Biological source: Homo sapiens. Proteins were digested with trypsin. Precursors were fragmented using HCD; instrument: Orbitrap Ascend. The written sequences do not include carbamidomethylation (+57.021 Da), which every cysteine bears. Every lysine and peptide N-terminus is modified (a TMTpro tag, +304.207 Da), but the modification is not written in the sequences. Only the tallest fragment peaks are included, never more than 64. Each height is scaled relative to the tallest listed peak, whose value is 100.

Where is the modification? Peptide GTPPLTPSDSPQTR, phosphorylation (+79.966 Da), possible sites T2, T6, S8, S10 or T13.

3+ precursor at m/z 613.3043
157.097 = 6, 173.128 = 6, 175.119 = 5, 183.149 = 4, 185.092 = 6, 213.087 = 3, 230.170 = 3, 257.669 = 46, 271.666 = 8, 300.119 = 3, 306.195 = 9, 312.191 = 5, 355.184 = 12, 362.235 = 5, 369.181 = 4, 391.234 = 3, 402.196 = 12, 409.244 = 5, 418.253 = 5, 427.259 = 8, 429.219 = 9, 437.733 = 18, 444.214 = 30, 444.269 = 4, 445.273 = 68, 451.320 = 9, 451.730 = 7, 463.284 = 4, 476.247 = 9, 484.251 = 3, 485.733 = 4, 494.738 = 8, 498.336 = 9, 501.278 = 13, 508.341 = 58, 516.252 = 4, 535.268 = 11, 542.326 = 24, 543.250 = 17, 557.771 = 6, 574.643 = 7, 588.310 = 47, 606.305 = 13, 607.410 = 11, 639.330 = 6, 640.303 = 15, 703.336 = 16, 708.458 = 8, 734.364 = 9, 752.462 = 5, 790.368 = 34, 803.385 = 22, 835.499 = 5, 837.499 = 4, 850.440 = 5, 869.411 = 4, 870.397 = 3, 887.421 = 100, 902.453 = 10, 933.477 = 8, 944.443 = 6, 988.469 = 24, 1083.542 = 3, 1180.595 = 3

The answer is T2, corresponding to GT(ph)PPLTPSDSPQTR. Localization to T2 is in line with b2 at 543.250, b3 at 640.303 and y9 at 988.469; localization to T6 is not. Compatible with y8(2+) at 444.214, y7 at 790.368 and y8 at 887.421: T2. Not compatible: S8. Ion(s) y5 at 588.310, y7 at 790.368 and y8 at 887.421: match for T2, no match for S10.

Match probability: 99%
Ions assigned:
y8: 887.421
b2-98: 445.273
y5: 588.310
y7: 790.368
y8(2+): 444.214
b3-98: 542.326
y9: 988.469
b2: 543.250
y6: 703.336
b3: 640.303
y4: 501.278
b6-18: 933.477
y9(2+): 494.738
PS-28 internal: 157.097
y12-18(2+): 639.330
PS internal: 185.092
b1: 362.235
b5: 850.440
y1: 175.119
b5-98: 752.462
PPLT internal: 409.244
PLT internal: 312.191
y8-18: 869.411
y9-18(2+): 485.733
y8-17: 870.397
y10-18: 1083.542
y11-18: 1180.595
PSD internal: 300.119
y4-17: 484.251